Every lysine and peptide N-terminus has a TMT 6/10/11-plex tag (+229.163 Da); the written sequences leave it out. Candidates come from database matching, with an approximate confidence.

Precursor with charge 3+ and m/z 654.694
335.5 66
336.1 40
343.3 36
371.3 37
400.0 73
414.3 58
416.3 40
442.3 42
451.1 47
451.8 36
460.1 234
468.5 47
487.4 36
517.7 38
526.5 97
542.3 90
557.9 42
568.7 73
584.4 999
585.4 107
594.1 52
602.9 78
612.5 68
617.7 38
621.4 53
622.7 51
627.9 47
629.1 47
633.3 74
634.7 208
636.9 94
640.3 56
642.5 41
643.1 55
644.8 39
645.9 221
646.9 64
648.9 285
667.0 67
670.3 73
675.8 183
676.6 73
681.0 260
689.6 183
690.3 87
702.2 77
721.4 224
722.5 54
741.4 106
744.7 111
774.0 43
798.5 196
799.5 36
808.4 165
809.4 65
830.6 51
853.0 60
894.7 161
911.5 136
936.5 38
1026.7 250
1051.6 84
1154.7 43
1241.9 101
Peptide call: LAQQAGIDQSHPALQR (0.99)
Cleavages seen: 15 of 15
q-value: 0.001
Measured neutral mass: 1961.060 Da
Ion assignments: b(1) at 343.3, b(2) at 414.3, y(3) at 416.3, y(4) at 487.4, y(9)++ at 526.5, b(3) at 542.3, y(5) at 584.4, y(5) isotope at 585.4, b(10)++ at 621.4, precursor-H2O+++ at 648.9, b(4) at 670.3, b(11)-H2O++ at 681.0, b(11)++ at 690.3, y(6) at 721.4, y(6) isotope at 722.5, b(5) at 741.4, b(13)++ at 774.0, b(6) at 798.5, b(6) isotope at 799.5, y(7) at 808.4, y(7) isotope at 809.4, b(14)++ at 830.6, b(15)++ at 894.7, b(7) at 911.5, y(8) at 936.5, b(8) at 1026.7, y(9) at 1051.6, b(9) at 1154.7

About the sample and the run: Proteolytic enzyme: trypsin. Fragmentation: CID; instrument: Orbitrap Fusion Lumos. Fragment m/z values are accurate only to about 0.5.